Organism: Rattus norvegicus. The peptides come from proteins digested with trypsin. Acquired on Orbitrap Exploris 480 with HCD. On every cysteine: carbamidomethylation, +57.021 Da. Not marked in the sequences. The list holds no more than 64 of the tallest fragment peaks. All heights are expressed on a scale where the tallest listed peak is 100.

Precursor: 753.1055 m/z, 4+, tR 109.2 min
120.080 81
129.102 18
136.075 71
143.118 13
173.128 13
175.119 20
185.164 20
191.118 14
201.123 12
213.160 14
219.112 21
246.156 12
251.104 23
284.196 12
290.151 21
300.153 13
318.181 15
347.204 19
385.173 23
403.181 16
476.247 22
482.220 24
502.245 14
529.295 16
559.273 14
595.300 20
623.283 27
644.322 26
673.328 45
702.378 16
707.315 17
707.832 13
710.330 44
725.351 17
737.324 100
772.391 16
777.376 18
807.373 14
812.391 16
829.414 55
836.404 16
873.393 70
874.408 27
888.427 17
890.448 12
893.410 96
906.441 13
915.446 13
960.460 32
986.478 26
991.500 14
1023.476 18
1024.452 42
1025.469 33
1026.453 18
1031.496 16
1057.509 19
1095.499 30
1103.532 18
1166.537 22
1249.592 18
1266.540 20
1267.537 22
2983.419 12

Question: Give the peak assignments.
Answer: 175.119 is y1 | 246.156 is y2 | 347.204 is y3 | 476.247 is y4 | 623.283 is y5 | 737.324 is y6 | 836.404 is y7 | 893.410 is y8 | 1024.452 is y9 | 1095.499 is y10 | 1166.537 is y11 | 529.295 is b5 | 644.322 is b6 | 807.373 is b7 | 1023.476 is b9 | 1266.540 is b11 | 707.315 is b12^2 | 673.328 is y6-CH4SO | 772.391 is y7-CH4SO | 829.414 is y8-CH4SO | 960.460 is y9-CH4SO | 1031.496 is y10-CH4SO | 1249.592 is y12-CH4SO | 185.164 is IV-CO internal | 191.118 is FA-CO internal | 213.160 is IV internal | 219.112 is FA internal | 251.104 is YS internal | 284.196 is AIV internal | 290.151 is FAA internal | 318.181 is VFA internal | 120.080 is Imm-F | 136.075 is Imm-Y | 1267.537 is b11 M+1

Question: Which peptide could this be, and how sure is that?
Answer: SKDVVDYSEENFAIVFAAMGVNM(+15.99)ETAR
Confidence in the match: very high